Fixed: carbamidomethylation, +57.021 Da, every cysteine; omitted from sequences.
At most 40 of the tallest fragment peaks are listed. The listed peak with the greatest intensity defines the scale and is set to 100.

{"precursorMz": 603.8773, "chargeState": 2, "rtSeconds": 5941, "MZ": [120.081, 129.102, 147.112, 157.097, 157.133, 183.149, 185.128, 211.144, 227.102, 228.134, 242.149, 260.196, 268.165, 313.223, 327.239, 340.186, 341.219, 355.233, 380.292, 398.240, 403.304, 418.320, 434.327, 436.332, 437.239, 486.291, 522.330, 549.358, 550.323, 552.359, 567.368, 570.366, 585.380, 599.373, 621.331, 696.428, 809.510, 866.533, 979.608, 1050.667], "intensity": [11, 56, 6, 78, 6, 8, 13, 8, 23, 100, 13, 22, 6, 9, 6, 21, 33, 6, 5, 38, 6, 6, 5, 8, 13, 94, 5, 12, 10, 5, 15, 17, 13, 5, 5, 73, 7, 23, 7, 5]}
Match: (carb)-IALGIPLPEIK - high, 99%
Elemental formula: C57H99N13O15
Calculated monoisotopic mass: 1205.7384 Da
Mass error: +1.4 ppm
Explained intensity: 84%
Bonds covered: 9 of 10
Neutral mass: 1205.740 Da
Explained peaks: 129.102 = a1+; 147.112 = y1+; 157.097 = b1+; 157.133 = internal AL-CO; 183.149 = internal IP-CO; 185.128 = internal AL; 211.144 = internal IP; 227.102 = internal PE; 228.134 = b2+; 242.149 = internal ALG; 260.196 = y2+; 268.165 = internal GIP; 313.223 = a3+; 340.186 = internal LPE; 341.219 = b3+; 355.233 = internal ALGI; 398.240 = b4+; 437.239 = internal PLPE; 486.291 = y4+; 550.323 = internal PLPEI; 599.373 = y5+; 696.428 = y6+; 809.510 = y7+; 866.533 = y8+; 979.608 = y9+

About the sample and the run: The sample originates from Homo sapiens. Conditions of this sample: material: liver tissue; method: LC-MS/MS, Q Exactive HF. The enzyme used for digestion was trypsin. Ion dissociation was performed by HCD.